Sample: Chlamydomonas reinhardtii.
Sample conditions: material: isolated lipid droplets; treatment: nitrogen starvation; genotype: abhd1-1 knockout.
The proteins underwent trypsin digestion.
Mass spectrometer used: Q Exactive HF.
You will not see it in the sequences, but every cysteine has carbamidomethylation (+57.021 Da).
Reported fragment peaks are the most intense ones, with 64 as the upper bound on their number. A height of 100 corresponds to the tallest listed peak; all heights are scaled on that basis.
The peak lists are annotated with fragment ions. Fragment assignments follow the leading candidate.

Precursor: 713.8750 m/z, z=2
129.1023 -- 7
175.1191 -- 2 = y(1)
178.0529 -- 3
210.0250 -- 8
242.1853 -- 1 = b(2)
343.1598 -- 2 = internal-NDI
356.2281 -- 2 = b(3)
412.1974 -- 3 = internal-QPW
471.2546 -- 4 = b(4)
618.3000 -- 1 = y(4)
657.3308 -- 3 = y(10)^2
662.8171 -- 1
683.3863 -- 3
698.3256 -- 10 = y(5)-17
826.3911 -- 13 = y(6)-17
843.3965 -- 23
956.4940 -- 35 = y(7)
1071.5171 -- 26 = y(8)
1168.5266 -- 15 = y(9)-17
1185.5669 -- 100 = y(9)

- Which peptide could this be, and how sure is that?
  LKNDIQPWQER, probability 99%

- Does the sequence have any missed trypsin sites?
  Missed cleavages: 1; C-terminal to K2.

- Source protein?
  Photosystem II CP43 reaction center protein (psbC, P10898), residues 368 to 378.

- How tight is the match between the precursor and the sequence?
  Error -0.7 ppm vs. calculated m/z 713.8755.